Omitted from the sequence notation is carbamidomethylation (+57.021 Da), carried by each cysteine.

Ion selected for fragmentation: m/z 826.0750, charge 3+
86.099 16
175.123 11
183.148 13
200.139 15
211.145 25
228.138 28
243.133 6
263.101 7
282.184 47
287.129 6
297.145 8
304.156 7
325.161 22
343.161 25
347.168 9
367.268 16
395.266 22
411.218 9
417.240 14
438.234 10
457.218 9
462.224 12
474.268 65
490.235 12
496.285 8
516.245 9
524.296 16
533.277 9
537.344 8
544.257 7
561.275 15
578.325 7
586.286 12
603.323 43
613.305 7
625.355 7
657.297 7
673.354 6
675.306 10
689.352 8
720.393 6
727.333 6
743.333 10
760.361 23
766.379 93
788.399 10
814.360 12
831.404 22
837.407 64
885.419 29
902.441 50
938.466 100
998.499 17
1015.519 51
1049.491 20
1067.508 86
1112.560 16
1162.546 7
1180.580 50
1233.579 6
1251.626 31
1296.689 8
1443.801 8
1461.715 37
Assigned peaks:
ion	m/z
y1 +R	175.123
y2 +E	304.156
y3 +L	417.240
y4 +G	474.268
y5 +E	603.323
y6 +Y	766.379
y7 +A	837.407
y8 +T	938.466
y9 +E	1067.508
y10 +I	1180.580
y11 +A	1251.626
y13 +PL	1461.715
b2 +NL	228.138
b3 +D	343.161
b4 +F	490.235
b5 +A	561.275
b6 +Q	689.352
b7 +A	760.361
b8 +A	831.404
b9 +A	902.441
b10 +L	1015.519
b11 +P	1112.560
b13 +LA	1296.689
y2-NH3	287.129
y5-NH3	586.286
y9-H2O	1049.491
y10-H2O	1162.546
y11-H2O	1233.579
y13-H2O	1443.801
b3-H2O	325.161
b5-NH3	544.257
b7-NH3	743.333
b8-NH3	814.360
b9-NH3	885.419
b10-NH3	998.499
a2	200.139
a5	533.277
internal LP-CO	183.148
internal LP	211.145
internal IE	243.133
internal DF	263.101
internal ALP	282.184
internal FAQ	347.168
internal ALPL	395.266
internal PLAIET	625.355
imm(L/I)	86.099
Putative peptide: NLDFAQAAALPLAIETAYEGLER (0.99)
Theoretical neutral mass: 2475.2646 Da
Matched intensity: 88%
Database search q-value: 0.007

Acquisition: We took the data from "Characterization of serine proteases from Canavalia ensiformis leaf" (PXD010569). The sample is from Canavalia ensiformis. Sample details: run type: fraction series; material: leaf; extract: water extract, benzamidine-sepharose affinity eluate (serine protease enriched); fraction: gel band 8. Cleavage enzyme: trypsin. What were the spectra measured on? Q-Tof micro.